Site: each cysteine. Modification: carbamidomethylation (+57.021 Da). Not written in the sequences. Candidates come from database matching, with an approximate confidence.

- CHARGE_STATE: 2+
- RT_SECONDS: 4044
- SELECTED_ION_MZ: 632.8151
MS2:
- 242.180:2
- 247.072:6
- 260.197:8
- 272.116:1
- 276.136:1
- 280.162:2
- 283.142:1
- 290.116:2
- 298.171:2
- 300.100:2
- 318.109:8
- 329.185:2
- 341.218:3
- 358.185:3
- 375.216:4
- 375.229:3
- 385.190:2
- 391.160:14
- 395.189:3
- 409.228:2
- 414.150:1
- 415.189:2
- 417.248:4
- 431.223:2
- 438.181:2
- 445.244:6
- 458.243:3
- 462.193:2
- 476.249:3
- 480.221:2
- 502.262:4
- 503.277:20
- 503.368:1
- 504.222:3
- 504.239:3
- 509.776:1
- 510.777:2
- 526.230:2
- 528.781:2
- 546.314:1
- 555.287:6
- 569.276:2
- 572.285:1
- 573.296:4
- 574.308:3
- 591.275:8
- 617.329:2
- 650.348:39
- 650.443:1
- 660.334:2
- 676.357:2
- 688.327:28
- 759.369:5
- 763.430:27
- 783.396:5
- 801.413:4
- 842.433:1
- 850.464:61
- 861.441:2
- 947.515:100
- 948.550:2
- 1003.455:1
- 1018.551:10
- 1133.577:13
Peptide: MDAPSLFGADIK
Reliability: secure, 99%
Competing matches: none in contention
PTMs: none; Molecular formula: C56H89N13O18S; Cleavages seen: 9 of 11; Residues whose order the peaks leave open: G8-A9, I11-K12
Fragment assignments:
947.52 y9
850.46 y8
650.35 y6
763.43 y7
503.28 y5
391.16 int. FGAD
1133.58 y11
1018.55 y10
318.11 b3
260.20 y2
247.07 b2
445.24 int. PSLF
375.22 y3
502.26 int. PSLFG
573.30 int. PSLFGA
300.10 b3-H2O
290.12 a3
509.78 y10++

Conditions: Proteins were cut into peptides with trypsin. Tandem mass spectra were obtained on timsTOF Pro.